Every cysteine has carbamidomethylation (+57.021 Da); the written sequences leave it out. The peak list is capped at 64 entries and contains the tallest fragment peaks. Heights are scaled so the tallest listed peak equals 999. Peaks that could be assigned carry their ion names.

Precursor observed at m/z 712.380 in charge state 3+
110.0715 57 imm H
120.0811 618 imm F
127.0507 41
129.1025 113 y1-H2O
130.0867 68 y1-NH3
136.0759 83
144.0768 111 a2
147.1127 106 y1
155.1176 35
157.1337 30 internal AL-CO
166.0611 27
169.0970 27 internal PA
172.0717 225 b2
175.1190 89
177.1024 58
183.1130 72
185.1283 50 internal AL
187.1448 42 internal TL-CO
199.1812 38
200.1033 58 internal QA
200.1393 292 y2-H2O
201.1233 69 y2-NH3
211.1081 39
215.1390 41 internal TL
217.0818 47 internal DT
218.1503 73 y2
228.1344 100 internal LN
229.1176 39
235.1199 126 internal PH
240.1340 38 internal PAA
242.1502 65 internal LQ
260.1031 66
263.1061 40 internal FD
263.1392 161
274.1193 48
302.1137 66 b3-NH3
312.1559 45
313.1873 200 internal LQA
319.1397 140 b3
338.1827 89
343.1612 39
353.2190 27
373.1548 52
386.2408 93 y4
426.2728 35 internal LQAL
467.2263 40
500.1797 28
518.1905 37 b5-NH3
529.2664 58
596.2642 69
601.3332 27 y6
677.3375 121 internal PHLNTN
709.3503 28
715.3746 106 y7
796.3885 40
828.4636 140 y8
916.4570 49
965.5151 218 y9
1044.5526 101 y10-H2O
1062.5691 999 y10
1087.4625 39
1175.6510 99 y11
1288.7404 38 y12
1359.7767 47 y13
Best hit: NGFDTLQALIPHLNTNPAAK
Certainty: 99%
Other contenders: -
Mods: none; Formula: C95H151N27O29; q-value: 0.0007; Neutral mass: 2134.118 Da; Stretches of unproven order: N1-G2, D4-Q7, T15-N16, P17-A18

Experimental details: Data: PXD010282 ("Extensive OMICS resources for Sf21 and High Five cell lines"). Species in the dataset: Spodoptera frugiperda and Trichoplusia ni. Experimental condition: strain: Sf21; material: cells; extract: tryptic peptides, high pH reversed-phase prefractionated; method: MaxQuant Andromeda peak list, HCD FTMS. Proteins were cut into peptides with trypsin. Fragments with a clear isotope pattern were recalculated as singly charged ions.